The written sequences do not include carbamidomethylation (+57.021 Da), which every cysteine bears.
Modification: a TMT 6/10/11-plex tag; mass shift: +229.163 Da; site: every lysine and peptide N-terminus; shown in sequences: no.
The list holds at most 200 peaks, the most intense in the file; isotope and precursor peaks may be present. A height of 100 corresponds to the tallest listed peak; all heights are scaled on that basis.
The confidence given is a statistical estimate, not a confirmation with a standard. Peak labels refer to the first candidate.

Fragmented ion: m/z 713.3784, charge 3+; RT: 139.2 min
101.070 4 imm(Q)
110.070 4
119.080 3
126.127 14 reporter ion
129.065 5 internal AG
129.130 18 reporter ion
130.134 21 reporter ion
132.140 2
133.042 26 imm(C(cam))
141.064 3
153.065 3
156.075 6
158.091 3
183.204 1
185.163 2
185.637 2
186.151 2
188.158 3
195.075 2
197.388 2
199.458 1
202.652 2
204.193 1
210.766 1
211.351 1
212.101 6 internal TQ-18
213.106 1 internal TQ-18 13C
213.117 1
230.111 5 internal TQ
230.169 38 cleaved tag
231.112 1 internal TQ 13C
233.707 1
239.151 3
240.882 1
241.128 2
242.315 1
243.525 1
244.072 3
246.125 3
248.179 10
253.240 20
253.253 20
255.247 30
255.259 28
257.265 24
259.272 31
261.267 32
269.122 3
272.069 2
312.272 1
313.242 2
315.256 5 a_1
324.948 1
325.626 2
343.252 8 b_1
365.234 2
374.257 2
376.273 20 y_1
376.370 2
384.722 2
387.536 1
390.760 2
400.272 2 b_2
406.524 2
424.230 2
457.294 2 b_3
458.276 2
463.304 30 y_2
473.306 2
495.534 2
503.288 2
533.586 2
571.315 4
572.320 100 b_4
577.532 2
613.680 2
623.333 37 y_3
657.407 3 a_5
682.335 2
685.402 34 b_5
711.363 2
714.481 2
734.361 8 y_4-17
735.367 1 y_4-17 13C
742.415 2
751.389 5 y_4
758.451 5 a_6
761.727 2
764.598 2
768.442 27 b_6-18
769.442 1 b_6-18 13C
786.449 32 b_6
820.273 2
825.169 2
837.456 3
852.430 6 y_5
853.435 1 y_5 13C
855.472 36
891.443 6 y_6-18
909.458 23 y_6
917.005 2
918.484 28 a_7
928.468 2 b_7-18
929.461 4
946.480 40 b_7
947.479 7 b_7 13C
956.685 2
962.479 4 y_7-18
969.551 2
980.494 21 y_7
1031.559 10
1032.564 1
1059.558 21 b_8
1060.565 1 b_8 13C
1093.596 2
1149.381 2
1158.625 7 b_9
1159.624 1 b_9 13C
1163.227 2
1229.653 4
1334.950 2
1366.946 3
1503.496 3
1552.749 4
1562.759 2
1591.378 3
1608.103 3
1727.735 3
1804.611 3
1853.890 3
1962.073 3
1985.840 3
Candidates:
* IGGDITCLVAGTQCSK, confident
PTMs: only the fixed ones
Mass error: -6.7 ppm
Share of listed intensity explained: 60%
Precursor neutral mass: 2137.113 Da
Order not shown by the fragments: none

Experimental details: organism=Mytilus galloprovincialis. Experimental condition: material: oocytes; multiplexed conditions: seawater control, DMSO 1.5 M, ethylene glycol 1.5 M, each cryoprotectant with flash freezing or monitored slow freezing; fraction: 7. Digestion was done with trypsin. Measured on LTQ Orbitrap Elite.